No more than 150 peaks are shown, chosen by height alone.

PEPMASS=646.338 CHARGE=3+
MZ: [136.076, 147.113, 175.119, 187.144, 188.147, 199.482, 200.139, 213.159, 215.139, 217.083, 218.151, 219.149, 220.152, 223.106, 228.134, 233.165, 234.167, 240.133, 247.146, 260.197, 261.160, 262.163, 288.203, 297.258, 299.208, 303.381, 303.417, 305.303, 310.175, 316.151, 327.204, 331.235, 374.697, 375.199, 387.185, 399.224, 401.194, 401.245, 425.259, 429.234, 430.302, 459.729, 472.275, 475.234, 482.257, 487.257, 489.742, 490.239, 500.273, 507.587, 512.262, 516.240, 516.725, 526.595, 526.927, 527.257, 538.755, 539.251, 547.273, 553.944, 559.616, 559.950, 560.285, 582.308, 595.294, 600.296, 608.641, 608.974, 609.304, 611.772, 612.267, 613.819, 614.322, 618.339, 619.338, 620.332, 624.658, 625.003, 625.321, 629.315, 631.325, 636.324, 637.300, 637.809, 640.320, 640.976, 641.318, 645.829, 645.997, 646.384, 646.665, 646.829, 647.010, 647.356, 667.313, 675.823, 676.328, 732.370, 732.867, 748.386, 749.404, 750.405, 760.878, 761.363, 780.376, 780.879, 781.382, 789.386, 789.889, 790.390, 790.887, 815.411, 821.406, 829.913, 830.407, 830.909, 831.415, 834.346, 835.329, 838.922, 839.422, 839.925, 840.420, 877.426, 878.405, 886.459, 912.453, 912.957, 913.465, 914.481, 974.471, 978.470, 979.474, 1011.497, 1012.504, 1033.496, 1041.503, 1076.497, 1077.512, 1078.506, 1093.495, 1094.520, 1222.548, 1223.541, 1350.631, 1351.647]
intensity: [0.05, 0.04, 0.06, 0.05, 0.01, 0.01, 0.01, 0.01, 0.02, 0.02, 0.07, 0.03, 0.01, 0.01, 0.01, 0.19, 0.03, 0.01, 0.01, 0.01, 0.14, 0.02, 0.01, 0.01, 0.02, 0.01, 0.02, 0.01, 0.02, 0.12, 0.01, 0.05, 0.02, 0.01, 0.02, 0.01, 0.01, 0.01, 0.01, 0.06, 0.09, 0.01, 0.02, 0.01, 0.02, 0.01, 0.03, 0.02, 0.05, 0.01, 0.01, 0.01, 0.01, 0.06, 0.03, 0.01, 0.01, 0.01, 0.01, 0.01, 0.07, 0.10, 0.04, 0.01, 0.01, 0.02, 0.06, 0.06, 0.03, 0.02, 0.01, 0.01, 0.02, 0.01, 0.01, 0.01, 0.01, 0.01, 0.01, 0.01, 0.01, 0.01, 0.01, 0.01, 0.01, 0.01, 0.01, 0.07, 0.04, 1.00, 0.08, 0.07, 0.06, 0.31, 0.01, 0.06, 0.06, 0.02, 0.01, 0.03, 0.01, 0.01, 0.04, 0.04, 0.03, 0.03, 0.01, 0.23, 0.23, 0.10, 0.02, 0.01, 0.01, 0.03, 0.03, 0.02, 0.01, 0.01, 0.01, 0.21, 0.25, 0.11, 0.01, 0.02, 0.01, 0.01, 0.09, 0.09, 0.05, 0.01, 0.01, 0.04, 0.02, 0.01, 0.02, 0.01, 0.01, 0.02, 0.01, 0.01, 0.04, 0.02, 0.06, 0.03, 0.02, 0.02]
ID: IFVGGIKEDTEEH[Carbamidomethyl]HLR
Probability: 0.45
Lower-ranked matches: LFVGGIKEDTEEH[Carbamidomethyl]HLR 0.45
Ion assignments for the first candidate: 175.119 -> y1, 217.083 -> int(DT), 219.149 -> int(FV-28), 220.152 -> int(FV-28) 13C, 228.134 -> int(GGI), 233.165 -> a2, 234.167 -> a2 13C, 247.146 -> int(FV), 261.160 -> b2, 262.163 -> b2 13C, 288.203 -> y2, 299.208 -> int(GIK), 310.175 -> y4(2+), 327.204 -> int(VGGI), 374.697 -> y5(2+), 375.199 -> y5(2+) 13C, 425.259 -> y3, 489.742 -> y7(2+), 490.239 -> y7(2+) 13C, 526.595 -> y13(3+), 526.927 -> y13(3+) 13C, 527.257 -> y13(3+) 13C2, 559.616 -> y14(3+), 559.950 -> y14(3+) 13C, 560.285 -> y14(3+) 13C2, 608.641 -> y15(3+), 608.974 -> y15(3+) 13C, 609.304 -> y15(3+) 13C2, 611.772 -> y9(2+), 619.338 -> y4, 667.313 -> y10-17(2+), 675.823 -> y10(2+), 676.328 -> y10(2+) 13C, 732.370 -> y11(2+), 732.867 -> y11(2+) 13C, 748.386 -> y5, 760.878 -> y12(2+), 780.376 -> y13-18(2+), 780.879 -> y13-17(2+), 781.382 -> y13-17(2+) 13C, 789.386 -> y13(2+), 789.889 -> y13(2+) 13C, 790.390 -> y13(2+) 13C2, 790.887 -> y13(2+) 13C3, 829.913 -> y14-18(2+), 838.922 -> y14(2+), 839.422 -> y14(2+) 13C, 839.925 -> y14(2+) 13C2, 840.420 -> y14(2+) 13C3, 877.426 -> y6, 912.453 -> y15(2+), 912.957 -> y15(2+) 13C, 913.465 -> y15(2+) 13C2, 978.470 -> y7, 979.474 -> y7 13C, 1093.495 -> y8, 1222.548 -> y9, 1350.631 -> y10, 1351.647 -> y10 13C

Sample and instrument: Sample: Homo sapiens. Digestion was done with trypsin. Peptides were fragmented with HCD and the spectra were recorded on Q Exactive HF.